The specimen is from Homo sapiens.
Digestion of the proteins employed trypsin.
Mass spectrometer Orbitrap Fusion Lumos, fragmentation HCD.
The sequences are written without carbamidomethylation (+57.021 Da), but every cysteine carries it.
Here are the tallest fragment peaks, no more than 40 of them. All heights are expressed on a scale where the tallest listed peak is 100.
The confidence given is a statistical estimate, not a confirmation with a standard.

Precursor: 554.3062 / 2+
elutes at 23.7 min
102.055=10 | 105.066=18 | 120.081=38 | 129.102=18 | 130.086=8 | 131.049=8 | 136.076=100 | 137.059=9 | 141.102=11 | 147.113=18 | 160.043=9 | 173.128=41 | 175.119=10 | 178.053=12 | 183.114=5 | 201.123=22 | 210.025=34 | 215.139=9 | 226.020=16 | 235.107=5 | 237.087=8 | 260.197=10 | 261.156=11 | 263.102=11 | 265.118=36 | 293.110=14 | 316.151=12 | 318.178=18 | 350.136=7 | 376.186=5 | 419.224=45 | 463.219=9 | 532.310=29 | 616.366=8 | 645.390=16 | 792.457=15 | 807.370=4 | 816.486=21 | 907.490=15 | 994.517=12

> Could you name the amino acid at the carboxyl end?
Lysine (K).

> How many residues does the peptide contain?
Residues: 11.

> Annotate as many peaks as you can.
147.113 is y1; 261.156 is y3; 318.178 is y4; 419.224 is y5; 532.310 is y6; 645.390 is y7; 792.457 is y8; 907.490 is y9; 994.517 is y10; 201.123 is b2; 316.151 is b3; 463.219 is b4; 129.102 is y1-H2O; 130.086 is y1-NH3; 183.114 is b2-H2O; 173.128 is a2; 215.139 is internal IT; 235.107 is internal DF-CO; 263.102 is internal DF; 350.136 is internal SDF; 376.186 is internal DFL; 120.081 is immonium F

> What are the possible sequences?
LSDFLITGGGK 99%

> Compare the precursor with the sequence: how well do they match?
We calculate m/z 554.3059, so the error is +0.6 ppm.